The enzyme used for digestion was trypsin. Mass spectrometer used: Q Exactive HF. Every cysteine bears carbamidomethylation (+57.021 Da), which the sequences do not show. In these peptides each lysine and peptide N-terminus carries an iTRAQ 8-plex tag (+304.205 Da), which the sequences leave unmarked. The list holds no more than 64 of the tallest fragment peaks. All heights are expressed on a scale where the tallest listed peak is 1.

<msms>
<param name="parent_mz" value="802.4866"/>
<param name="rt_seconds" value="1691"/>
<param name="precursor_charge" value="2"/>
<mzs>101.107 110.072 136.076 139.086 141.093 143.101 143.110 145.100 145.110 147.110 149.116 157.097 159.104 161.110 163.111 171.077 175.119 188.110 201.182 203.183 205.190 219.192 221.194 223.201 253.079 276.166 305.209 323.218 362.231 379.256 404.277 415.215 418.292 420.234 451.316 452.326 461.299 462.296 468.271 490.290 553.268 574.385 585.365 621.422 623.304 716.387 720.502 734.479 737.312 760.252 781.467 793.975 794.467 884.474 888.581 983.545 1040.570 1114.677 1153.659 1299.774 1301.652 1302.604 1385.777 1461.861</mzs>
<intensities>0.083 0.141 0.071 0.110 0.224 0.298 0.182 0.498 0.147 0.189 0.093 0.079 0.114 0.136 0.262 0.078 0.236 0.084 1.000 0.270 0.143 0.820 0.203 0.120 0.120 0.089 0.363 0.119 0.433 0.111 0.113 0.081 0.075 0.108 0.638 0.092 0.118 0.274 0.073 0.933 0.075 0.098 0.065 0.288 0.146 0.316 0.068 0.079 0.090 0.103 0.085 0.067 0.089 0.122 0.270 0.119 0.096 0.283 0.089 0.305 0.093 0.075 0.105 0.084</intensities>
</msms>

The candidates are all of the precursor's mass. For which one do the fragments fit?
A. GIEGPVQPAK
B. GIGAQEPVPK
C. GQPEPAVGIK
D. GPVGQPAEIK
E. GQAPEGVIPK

(C)

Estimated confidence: 99%
Annotated peaks: b(1) (362.23); y(1) (451.32); a(2) (462.30); b(2) (490.29); y(3) (621.42); b(4) (716.39); y(4) (720.50); precursor-NH3++ (793.98); b(6) (884.47); y(6) (888.58); b(7) (983.55); b(8) (1040.57); y(8) (1114.68); b(9) (1153.66)